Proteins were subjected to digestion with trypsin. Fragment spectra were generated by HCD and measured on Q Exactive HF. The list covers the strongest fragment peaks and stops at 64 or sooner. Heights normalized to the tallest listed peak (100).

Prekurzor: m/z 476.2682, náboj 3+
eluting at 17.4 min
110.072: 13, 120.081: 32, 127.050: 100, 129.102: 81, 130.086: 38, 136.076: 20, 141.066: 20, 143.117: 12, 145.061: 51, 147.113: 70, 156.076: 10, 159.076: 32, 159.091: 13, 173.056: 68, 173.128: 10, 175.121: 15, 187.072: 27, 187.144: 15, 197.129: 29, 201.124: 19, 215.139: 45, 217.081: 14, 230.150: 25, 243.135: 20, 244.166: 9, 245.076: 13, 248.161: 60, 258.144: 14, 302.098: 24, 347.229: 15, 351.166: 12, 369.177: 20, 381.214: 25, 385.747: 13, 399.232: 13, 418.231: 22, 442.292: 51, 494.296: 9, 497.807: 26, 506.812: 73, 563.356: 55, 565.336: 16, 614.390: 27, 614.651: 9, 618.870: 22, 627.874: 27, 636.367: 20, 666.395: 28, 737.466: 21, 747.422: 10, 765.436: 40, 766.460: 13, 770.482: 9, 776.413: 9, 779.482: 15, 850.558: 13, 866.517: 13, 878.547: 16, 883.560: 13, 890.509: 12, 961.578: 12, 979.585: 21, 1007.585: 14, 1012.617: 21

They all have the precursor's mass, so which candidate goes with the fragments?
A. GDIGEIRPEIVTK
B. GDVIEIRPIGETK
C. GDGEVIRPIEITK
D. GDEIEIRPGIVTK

The answer is D, GDEIEIRPGIVTK. Matched b and y ion counts: 5 for A, 4 for B, 4 for C and 13 for D.

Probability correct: 0.99
What each peak is: 129.102 -> y1-H2O; 130.086 -> y1-NH3; 145.061 -> a2; 147.113 -> y1; 173.056 -> b2; 173.128 -> internal-VT-CO; 201.124 -> internal-VT; 215.139 -> internal-EI-CO; 217.081 -> internal-DE-CO; 230.150 -> y2-H2O; 243.135 -> internal-EI; 245.076 -> internal-DE; 248.161 -> y2; 302.098 -> b3; 347.229 -> y3; 385.747 -> y7^2; 442.292 -> y8^2; 497.807 -> y9-H2O^2; 506.812 -> y9^2; 563.356 -> y10^2; 614.390 -> y6; 618.870 -> y11-H2O^2; 627.874 -> y11^2; 770.482 -> y7; 1012.617 -> y9